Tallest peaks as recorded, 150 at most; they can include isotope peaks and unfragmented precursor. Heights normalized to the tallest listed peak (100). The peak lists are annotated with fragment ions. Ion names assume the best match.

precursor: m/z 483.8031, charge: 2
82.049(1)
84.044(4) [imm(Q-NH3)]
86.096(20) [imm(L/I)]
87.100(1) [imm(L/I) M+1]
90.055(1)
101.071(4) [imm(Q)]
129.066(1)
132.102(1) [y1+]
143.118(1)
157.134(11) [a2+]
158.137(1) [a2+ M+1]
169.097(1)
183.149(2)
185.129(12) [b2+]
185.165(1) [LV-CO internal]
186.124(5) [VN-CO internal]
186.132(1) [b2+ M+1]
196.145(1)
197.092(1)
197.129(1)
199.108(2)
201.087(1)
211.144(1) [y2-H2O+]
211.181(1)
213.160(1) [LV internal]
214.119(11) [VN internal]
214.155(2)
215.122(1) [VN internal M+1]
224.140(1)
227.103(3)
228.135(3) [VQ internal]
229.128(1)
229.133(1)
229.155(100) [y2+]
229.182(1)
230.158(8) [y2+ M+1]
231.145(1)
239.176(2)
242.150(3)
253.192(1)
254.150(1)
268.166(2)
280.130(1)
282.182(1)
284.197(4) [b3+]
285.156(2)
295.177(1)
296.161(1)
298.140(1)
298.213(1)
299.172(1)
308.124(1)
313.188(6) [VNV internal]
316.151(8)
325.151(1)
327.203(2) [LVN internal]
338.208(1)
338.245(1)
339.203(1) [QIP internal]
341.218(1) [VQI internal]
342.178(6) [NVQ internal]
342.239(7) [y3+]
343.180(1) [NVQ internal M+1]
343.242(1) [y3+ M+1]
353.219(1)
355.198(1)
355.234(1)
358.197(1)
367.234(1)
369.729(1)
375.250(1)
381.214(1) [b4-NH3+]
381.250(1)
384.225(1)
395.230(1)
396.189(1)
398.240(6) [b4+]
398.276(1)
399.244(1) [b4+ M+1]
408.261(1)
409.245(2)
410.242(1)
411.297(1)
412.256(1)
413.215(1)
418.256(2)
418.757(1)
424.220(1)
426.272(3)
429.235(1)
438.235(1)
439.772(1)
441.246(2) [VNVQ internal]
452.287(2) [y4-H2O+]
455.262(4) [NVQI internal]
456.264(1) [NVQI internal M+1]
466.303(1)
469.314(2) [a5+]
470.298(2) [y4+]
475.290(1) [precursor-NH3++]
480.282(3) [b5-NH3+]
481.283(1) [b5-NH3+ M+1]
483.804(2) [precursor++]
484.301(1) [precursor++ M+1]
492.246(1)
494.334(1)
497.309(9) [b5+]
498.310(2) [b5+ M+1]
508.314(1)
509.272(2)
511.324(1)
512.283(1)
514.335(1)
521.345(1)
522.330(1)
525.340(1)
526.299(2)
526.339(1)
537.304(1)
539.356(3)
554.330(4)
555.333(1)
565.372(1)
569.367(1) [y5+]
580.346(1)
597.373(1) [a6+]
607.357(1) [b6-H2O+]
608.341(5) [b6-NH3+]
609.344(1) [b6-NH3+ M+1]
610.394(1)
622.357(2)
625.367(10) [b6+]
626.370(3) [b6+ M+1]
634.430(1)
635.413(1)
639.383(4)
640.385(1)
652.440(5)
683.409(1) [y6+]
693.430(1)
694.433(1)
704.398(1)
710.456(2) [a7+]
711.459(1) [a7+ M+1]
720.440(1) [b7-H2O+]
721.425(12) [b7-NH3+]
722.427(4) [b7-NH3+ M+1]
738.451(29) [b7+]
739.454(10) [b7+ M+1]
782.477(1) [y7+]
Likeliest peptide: ALVNVQIPL, probability 90%; AILQAQLPI, probability 10%
Elemental formula: C45H79N11O12
Calculated monoisotopic mass: 965.5910 Da
Precursor error: +0.7 ppm
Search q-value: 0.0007
From protein: Mitochondrial potassium channel ATP-binding subunit (ABCB8, Q9NUT2)
Taxon: Homo sapiens
Order taken from the database: A1-L2
Probably mixed in: QLLAILPEA, charge 2, m/z 484.30; its peaks: y1+ 90.055, b2+ 242.150, y3+ 316.151, b3+ 355.234, b4+ 426.272, y4+ 429.235, b5+ 539.356, b6+ 652.440

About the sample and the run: Derived from Homo sapiens. Conditions of this sample: run type: fraction series; strain: SK-N-MC expressing HLA-A*02:01; material: cells; health: Ewing sarcoma; treatment: interferon gamma; dose: 100 IU/mL; time: 24 h; extract: HLA class I peptides (bb7.2 immunoprecipitation); fraction: 9. Take into account that no protease digestion was applied to these peptides. Measured on Orbitrap Fusion (HCD).